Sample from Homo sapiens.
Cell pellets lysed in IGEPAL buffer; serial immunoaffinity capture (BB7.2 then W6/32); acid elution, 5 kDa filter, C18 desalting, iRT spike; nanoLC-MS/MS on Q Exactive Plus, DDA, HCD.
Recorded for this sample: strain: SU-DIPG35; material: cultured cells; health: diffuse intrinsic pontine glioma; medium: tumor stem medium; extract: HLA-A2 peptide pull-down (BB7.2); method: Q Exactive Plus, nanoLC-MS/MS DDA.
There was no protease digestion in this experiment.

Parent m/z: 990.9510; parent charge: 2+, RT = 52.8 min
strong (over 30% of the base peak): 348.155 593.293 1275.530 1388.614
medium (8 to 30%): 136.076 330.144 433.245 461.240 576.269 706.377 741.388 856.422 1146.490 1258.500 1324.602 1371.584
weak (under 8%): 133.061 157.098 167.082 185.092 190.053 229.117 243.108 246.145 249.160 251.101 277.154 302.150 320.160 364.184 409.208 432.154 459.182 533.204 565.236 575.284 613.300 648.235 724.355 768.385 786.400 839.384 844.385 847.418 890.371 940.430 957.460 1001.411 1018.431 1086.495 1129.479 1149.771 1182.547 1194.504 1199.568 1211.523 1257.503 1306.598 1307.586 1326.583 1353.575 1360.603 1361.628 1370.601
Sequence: [Acetyl]-M[Oxidation]NQTDKNQQEIPSYLN (confidence 99%)
Mods: acetylation on the N-terminus and oxidation on M1
Precursor mass error: -1.0 ppm
Matched intensity: 78%
Backbone bonds with an ion: 12 of 15
From protein: Transmembrane protein 263 (TMEM263, Q8WUH6)
Neutral mass: 1979.887 Da
Fragment ions: 133.061 -> y1; 136.076 -> immonium Y; 157.098 -> int PS-CO; 167.082 -> int PS-H2O; 185.092 -> int PS; 190.053 -> b1; 229.117 -> y2-NH3; 243.108 -> int NQ; 246.145 -> y2; 249.160 -> int YL-CO; 251.101 -> int SY; 277.154 -> int YL; 330.144 -> int PSY-H2O; 348.155 -> int PSY; 409.208 -> y3; 432.154 -> b3; 459.182 -> int NQTD; 461.240 -> int IPSY; 533.204 -> b4; 565.236 -> b9-NH3(2+); 575.284 -> y5-H2O; 576.269 -> y5-NH3; 593.293 -> y5; 648.235 -> b5; 706.377 -> y6; 890.371 -> b7; 1001.411 -> b8-NH3; 1018.431 -> b8; 1146.490 -> b9; 1211.523 -> b10-CH4SO; 1257.503 -> b10-H2O; 1258.500 -> b10-NH3; 1275.530 -> b10; 1370.601 -> b11-H2O; 1371.584 -> b11-NH3; 1388.614 -> b11